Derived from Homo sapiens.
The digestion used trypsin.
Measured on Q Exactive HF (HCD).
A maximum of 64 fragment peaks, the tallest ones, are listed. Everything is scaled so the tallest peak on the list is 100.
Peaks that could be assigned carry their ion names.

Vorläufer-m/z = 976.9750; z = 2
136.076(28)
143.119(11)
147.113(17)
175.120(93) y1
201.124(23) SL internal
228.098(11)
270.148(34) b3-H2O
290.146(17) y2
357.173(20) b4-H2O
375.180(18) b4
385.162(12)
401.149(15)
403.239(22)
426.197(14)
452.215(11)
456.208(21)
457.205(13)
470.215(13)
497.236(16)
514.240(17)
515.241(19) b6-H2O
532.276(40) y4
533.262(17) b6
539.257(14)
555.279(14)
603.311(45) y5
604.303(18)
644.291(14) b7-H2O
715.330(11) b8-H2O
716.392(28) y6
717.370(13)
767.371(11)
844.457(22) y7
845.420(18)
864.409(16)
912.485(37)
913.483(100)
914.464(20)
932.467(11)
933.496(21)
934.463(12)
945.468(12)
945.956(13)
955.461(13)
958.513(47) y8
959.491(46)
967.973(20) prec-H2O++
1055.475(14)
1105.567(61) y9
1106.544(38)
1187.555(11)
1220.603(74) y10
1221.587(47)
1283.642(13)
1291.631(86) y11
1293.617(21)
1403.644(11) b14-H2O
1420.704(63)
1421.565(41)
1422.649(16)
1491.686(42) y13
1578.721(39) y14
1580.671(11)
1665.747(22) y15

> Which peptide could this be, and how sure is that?
SSLSSAQ[Deamidated]ADFNQLAELDR (confidence 0.95)

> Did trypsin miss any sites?
Missed sites: 0.